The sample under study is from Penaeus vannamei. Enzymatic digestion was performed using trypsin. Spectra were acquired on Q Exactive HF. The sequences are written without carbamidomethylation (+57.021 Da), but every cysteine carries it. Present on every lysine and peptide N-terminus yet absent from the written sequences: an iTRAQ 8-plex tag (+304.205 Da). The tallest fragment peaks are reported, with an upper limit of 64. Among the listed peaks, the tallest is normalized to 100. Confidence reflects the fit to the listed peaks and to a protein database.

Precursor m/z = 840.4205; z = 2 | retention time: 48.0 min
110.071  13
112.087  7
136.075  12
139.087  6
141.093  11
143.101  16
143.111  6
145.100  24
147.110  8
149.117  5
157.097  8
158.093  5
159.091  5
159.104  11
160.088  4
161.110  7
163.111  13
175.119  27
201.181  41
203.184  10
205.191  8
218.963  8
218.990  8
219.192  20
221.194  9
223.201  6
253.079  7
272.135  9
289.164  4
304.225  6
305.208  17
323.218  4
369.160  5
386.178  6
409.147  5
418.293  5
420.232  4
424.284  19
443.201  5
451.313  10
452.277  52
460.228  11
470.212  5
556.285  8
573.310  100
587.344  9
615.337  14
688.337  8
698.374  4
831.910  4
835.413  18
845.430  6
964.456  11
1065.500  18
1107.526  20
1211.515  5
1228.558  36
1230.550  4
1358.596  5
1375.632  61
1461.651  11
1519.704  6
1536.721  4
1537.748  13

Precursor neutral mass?
By the relation M = (m/z − 1.00728) × 2, M is 1678.826 Da.

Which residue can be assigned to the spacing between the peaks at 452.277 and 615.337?
The two peaks differ by 163.060; this matches tyrosine (Y), residue mass 163.063.

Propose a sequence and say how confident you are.
FYTEFDLGNNR
Conf.: high, 99%

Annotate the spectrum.
y(1) at 175.119; y(2) at 289.164; y(4) at 460.228; y(5) at 573.310; y(6) at 688.337; y(7) at 835.413; y(8) at 964.456; y(9) at 1065.500; y(10) at 1228.558; b(1) at 452.277; b(2) at 615.337; b(4) at 845.430; b(6) at 1107.526; y(1)-NH3 at 158.093; y(2)-NH3 at 272.135; y(3)-NH3 at 386.178; y(4)-NH3 at 443.201; y(5)-NH3 at 556.285; y(10)-NH3 at 1211.515; b(3)-H2O at 698.374; a(1) at 424.284; a(2) at 587.344; precursor-NH3++ at 831.910; imm R-NH3 at 112.087; imm Y at 136.075

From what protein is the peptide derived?
Cathepsin D (A0A5P9Q4L4), residues 369 to 379; the same sequence is also encoded elsewhere (other genes: 1).

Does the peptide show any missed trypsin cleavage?
No site was missed.